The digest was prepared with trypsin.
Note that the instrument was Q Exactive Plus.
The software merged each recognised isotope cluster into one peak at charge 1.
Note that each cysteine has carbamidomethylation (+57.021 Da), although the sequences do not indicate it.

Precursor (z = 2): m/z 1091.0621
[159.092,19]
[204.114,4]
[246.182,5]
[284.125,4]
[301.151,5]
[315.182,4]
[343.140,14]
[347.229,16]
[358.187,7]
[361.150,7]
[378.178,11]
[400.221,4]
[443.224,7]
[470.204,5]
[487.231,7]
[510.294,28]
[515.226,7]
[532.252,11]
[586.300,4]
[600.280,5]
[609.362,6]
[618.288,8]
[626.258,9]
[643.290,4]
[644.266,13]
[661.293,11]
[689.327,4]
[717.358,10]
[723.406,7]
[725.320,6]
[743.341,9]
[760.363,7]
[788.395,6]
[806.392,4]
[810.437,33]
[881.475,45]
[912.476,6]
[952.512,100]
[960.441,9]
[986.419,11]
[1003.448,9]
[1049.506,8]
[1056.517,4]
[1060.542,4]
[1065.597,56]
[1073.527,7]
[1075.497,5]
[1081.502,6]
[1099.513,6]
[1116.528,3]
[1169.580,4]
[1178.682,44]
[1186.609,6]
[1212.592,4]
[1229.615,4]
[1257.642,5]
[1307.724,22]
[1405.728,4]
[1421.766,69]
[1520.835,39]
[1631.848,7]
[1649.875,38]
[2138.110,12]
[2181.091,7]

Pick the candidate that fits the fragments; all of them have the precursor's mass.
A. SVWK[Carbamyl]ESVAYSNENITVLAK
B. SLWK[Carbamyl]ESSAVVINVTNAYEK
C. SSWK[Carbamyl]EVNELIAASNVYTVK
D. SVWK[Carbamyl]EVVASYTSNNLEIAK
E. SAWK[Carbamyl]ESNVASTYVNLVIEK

Answer: C
The counts of b and y ions that match are 2 for A, 0 for B, 21 for C, 0 for D and 0 for E.

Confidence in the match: fairly high
Peak identities:
246.182	y2
347.229	y3
510.294	y4
609.362	y5
723.406	y6
810.437	y7
881.475	y8
952.512	y9
1065.597	y10
1178.682	y11
1307.724	y12
1421.766	y13
1520.835	y14
1649.875	y15
361.150	b3
532.252	b4
661.293	b5
760.363	b6
1003.448	b8
1116.528	b9
1229.615	b10
343.140	b3-H2O
515.226	b4-NH3
643.290	b5-H2O
644.266	b5-NH3
743.341	b6-NH3
986.419	b8-NH3
1099.513	b9-NH3
1212.592	b10-NH3
301.151	K[Carbamyl]E internal
358.187	WK[Carbamyl] internal
400.221	K[Carbamyl]EV internal
487.231	WK[Carbamyl]E internal
586.300	WK[Carbamyl]EV internal
159.092	W immonium